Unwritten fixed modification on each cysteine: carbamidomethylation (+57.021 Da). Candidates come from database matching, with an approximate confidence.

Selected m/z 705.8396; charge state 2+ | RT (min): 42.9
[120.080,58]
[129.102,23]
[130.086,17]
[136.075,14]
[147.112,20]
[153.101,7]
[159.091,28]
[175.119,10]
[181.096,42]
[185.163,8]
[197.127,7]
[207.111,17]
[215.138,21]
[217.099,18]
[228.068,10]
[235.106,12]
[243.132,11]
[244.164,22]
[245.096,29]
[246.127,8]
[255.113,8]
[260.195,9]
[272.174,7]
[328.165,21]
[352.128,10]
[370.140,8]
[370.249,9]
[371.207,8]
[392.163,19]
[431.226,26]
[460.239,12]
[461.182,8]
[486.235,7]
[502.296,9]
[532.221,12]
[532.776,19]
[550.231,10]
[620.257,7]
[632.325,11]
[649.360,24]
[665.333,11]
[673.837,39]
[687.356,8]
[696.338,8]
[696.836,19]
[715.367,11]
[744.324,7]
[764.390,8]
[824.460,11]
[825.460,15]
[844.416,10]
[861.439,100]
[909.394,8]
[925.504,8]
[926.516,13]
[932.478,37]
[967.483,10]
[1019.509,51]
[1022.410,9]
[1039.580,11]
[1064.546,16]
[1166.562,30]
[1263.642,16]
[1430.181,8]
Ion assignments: 147.112: y1, 260.195: y2, 502.296: y4, 649.360: y5, 764.390: y6, 861.439: y7, 431.226: y7(2+), 932.478: y8, 1019.509: y9, 1166.562: y10, 1263.642: y11, 632.325: y11(2+), 245.096: b2, 392.163: b3, 550.231: b5, 129.102: y1-H2O, 130.086: y1-NH3, 844.416: y7-NH3, 181.096: b2-CH4SO, 328.165: b3-CH4SO, 461.182: b4-H2O, 486.235: b5-CH4SO, 532.221: b5-H2O, 217.099: a2, 673.837: precursor-CH4SO(2+), 696.836: precursor-H2O(2+), 207.111: int. FS-CO, 235.106: int. FS, 120.080: F immonium
Match: M[+15.9949]PFSAPDFNQLK (confidence 0.99)
Molecular formula: C64H95N15O19S
Theoretical neutral mass: 1409.6649 Da
Backbone bonds with an ion: 10 of 11
Species: Caenorhabditis elegans
Observed mass: 1409.665 Da
Stretches of unproven order: N9-Q10

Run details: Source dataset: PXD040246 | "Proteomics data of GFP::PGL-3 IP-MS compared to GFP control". The sample under study is from Caenorhabditis elegans. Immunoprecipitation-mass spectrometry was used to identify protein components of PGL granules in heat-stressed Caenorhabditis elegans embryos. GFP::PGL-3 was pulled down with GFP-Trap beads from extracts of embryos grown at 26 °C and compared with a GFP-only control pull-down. Sample details: material: embryos; treatment: heat stress (26 °C); extract: GFP-Trap immunoprecipitation. Enzyme used for proteolysis: trypsin. Which instrument and fragmentation? Orbitrap Exploris 480 and HCD.